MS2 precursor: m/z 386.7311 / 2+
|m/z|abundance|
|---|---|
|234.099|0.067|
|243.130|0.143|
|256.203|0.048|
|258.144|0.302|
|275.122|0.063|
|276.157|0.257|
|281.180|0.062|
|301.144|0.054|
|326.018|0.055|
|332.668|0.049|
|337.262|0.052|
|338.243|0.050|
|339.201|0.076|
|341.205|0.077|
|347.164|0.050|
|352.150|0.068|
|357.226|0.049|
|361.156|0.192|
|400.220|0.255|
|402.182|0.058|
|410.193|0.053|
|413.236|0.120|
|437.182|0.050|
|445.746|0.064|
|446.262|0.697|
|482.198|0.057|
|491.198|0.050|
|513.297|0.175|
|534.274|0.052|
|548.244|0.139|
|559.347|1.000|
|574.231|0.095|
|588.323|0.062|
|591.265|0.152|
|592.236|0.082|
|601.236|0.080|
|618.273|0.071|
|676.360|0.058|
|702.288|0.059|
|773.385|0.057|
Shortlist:
#1 GGVLGIEK (confidence 90%)
Mods: none; Explained intensity: 46%; Cleavages seen: 3 of 7; Measured neutral mass: 771.448 Da; Order not fixed by the main ion series: G1-V3, G5-I6, E7-K8
Annotated peaks: {"258.144": "y2-H2O", "276.157": "y2", "413.236": "internal LGIE", "446.262": "y4", "559.347": "y5"}

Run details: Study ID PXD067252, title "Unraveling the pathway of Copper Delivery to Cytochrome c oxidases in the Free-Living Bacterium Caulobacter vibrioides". Material from Caulobacter vibrioides NA1000 was analysed. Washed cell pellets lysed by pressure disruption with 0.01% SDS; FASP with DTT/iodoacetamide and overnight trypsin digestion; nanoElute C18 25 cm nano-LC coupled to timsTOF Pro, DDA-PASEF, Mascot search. Sample details: strain: NA1000; material: whole cells. Enzymatic digestion was performed using trypsin. Which instrument? timsTOF Pro.